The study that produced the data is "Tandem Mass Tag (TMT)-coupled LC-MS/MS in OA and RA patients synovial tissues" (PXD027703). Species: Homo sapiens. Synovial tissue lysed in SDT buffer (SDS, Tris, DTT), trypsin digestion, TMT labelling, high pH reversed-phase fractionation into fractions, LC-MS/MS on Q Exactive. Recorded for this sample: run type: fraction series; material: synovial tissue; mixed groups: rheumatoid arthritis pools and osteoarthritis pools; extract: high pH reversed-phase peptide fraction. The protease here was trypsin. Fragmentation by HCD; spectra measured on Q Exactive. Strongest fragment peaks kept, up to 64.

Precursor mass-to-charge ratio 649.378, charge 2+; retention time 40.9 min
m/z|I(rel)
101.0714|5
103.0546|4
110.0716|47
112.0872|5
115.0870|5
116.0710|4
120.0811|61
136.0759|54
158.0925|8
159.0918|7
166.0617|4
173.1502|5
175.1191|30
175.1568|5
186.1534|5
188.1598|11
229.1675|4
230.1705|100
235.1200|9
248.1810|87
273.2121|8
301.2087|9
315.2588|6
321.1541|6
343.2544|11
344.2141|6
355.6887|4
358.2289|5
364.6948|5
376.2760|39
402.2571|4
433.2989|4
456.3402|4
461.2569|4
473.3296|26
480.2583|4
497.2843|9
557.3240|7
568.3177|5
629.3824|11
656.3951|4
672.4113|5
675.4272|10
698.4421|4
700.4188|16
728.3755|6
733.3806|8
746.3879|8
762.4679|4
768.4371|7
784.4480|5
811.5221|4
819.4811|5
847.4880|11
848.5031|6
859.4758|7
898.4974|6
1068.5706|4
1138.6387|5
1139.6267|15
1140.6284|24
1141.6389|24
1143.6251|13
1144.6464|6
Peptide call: [TMT6plex]-ATLNAFLYR [firm]
Elemental formula: C58[13C]4H97N14[15N]O15
Calculated monoisotopic mass: 1296.7393 Da
Explained intensity: 38%
Bond coverage: 6 of 8
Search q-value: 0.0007
Precursor neutral mass: 1296.741 Da
Order not fixed by the main ion series: L3-N4, L7-Y8
Peak assignments: 112.0872 -> R-NH3 immonium; 120.0811 -> F immonium; 136.0759 -> Y immonium; 158.0925 -> y1-NH3; 175.1191 -> y1; 230.1705 -> tag ion; 273.2121 -> a1; 301.2087 -> b1; 321.1541 -> y2-NH3; 402.2571 -> b2; 629.3824 -> b4; 700.4188 -> b5; 847.4880 -> b6